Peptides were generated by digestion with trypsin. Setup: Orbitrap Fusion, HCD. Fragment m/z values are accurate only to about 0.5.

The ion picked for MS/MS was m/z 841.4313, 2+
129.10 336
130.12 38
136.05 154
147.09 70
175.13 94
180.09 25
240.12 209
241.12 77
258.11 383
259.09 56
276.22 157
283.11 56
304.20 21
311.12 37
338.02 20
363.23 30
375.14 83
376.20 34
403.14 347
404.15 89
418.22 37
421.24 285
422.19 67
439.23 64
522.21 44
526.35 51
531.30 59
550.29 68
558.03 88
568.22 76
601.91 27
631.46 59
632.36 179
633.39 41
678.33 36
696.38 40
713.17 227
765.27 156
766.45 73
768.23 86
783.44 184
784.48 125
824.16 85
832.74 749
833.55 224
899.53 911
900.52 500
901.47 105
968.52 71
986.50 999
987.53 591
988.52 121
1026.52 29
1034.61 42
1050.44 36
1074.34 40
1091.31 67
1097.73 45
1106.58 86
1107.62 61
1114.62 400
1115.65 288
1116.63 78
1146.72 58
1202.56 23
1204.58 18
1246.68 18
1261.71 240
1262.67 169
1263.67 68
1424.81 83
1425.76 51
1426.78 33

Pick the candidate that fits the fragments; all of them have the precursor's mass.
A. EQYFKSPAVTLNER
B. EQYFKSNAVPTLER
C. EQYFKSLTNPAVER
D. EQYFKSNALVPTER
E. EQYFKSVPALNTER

EQYFKSPAVTLNER, candidate A. Matched b and y ions per candidate: 19 for A, 17 for B, 16 for C, 16 for D and 17 for E.

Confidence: 99%
Peak labels:
m/z 175.13: y1
m/z 304.20: y2
m/z 418.22: y3
m/z 531.30: y4
m/z 632.36: y5
m/z 899.53: y8
m/z 986.50: y9
m/z 1114.62: y10
m/z 558.03: y10^2+
m/z 1261.71: y11
m/z 631.46: y11^2+
m/z 1424.81: y12
m/z 713.17: y12^2+
m/z 258.11: b2
m/z 421.24: b3
m/z 568.22: b4
m/z 696.38: b5
m/z 783.44: b6
m/z 1050.44: b9
m/z 968.52: y9-18
m/z 240.12: b2-18
m/z 403.14: b3-18
m/z 550.29: b4-18
m/z 678.33: b5-18
m/z 765.27: b6-18
m/z 1246.68: b11-18
m/z 832.74: p-18^2+
m/z 136.05: imm Y
m/z 422.19: b3 isotope
m/z 633.39: y5 isotope
m/z 900.52: y8 isotope
m/z 987.53: y9 isotope
m/z 1115.65: y10 isotope
m/z 1262.67: y11 isotope
m/z 1425.76: y12 isotope